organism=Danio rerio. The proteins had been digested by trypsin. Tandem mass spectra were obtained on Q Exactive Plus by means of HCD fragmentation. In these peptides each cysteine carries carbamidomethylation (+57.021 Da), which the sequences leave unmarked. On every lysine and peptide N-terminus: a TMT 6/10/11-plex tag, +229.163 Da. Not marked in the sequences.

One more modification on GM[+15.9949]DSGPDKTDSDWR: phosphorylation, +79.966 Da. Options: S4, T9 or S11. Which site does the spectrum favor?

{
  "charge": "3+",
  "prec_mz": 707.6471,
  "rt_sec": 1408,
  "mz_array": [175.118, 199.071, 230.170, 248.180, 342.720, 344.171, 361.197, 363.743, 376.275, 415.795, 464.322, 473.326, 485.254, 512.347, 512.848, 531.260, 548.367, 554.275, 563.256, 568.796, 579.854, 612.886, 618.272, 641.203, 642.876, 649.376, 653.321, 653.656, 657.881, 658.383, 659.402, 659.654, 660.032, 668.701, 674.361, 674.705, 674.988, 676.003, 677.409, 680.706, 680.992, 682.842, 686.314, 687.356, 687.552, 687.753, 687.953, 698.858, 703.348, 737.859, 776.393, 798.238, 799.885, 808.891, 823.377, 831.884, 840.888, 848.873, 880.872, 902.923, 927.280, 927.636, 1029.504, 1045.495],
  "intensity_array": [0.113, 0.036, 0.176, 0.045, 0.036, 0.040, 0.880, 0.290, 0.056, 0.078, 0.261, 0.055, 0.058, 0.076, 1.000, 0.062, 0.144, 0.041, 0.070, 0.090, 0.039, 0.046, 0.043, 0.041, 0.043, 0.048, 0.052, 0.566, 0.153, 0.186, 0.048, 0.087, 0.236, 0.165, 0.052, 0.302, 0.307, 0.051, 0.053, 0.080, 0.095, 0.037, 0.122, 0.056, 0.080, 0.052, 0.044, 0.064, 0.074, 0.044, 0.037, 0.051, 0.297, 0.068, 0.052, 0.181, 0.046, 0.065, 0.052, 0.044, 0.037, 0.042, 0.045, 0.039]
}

Answer: S4 (GM[+15.9949]DS[+79.9663]GPDKTDSDWR). Compatible with y7++ at 568.796 and y10++ at 703.348: S4. Not compatible: T9. Agreement with y4 at 563.256, y7++ at 568.796 and y10++ at 703.348 is found for S4 but not for S11.

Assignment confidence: almost certain, 98%
Labelled peaks: 361.197 is y2 | 674.988 is prec-H3PO4+++ | 831.884 is b12-H3PO4++ | 230.170 is cleaved tag | 686.314 is prec-CH4SO+++ | 175.118 is y1 | 568.796 is y7++ | 703.348 is y10++ | 563.256 is y4 | 485.254 is b3-CH4SO | 880.872 is b12++ | 737.859 is y11-H3PO4++ | 618.272 is b4-H3PO4 | 344.171 is y2-NH3